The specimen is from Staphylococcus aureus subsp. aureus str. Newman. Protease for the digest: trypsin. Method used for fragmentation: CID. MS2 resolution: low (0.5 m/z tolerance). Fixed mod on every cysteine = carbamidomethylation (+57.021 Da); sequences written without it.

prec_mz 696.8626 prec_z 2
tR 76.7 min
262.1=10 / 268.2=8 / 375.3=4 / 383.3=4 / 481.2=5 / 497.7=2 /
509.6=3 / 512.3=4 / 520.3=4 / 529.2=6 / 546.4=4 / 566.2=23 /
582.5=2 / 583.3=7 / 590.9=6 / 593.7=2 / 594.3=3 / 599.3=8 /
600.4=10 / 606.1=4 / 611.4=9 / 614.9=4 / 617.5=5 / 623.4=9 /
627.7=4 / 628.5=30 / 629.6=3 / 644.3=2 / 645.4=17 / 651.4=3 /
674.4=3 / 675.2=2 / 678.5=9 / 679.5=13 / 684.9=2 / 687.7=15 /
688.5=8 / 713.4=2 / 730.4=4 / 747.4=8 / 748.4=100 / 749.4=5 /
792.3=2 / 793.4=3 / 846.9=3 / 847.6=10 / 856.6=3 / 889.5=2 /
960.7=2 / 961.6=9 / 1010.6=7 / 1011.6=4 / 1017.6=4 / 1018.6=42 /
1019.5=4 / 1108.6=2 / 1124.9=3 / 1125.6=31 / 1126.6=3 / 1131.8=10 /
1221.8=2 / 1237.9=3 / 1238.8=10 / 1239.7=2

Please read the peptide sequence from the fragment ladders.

The 2+ precursor at m/z 696.8626 corresponds to a neutral mass of 1391.711 Da.

Series: y; read from: C-terminus; start: water plus a proton (19.018):
y? 268.2: +249.2 = a gap (residues unknown)
y? 383.3: +115.1 = D
y? 520.3: +137.0 = H
y? 651.4: +131.1 = M
y? 748.4: +97.0 = P
y? 847.6: +99.2 = V
y? 961.6: +114.0 = N
y? 1018.6: +57.0 = G
y? 1131.8: +113.2 = L/I
Final y -> MH+: 260.9 = a gap, perhaps C(+57.02) + T, or F + N, or M(+15.99) + N

b ions, from the N-terminus, starting at a proton (1.007):
b2 262.1: +261.1 = a gap, perhaps C(+57.02) + T, or F + N, or M(+15.99) + N
b3 375.3: +113.2 = L/I
b5 546.4: +171.1 = a gap, perhaps G + N
b6 645.4: +99.0 = V
b? 1010.6: +365.2 = a gap (residues unknown)
b? 1125.6: +115.0 = D
b? 1238.8: +113.2 = L/I
The gap from the last b ion to the whole peptide (MH+, less water) is 135.9, which corresponds to a gap (residues unknown)

Putting the steps together: [gap 261.1]LGNVPMHDL[gap 135.9]. This is not a full sequence. Read L as L or I.

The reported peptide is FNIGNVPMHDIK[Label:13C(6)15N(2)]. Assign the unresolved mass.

FN accounts for the 261.1 gap (calc. 261.111).
K[Label:13C(6)15N(2)] accounts for the 135.9 gap (calc. 136.109).
Whole peptide: calculated 1391.711 Da, measured 1391.711.

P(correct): 0.99
Fragment matches:
268.2 → y2
383.3 → y3
520.3 → y4
651.4 → y5
748.4 → y6
847.6 → y7
961.6 → y8
1018.6 → y9
1131.8 → y10
566.2 → y10^2+
623.4 → y11^2+
262.1 → b2
375.3 → b3
546.4 → b5
645.4 → b6
1010.6 → b9
1125.6 → b10
1238.8 → b11
730.4 → y6-18
856.6 → b8-17
1108.6 → b10-17
617.5 → a6
687.7 → precursor-18^2+
749.4 → y6 iso1
1011.6 → b9 iso1
1019.5 → y9 iso1
1126.6 → b10 iso1
1239.7 → b11 iso1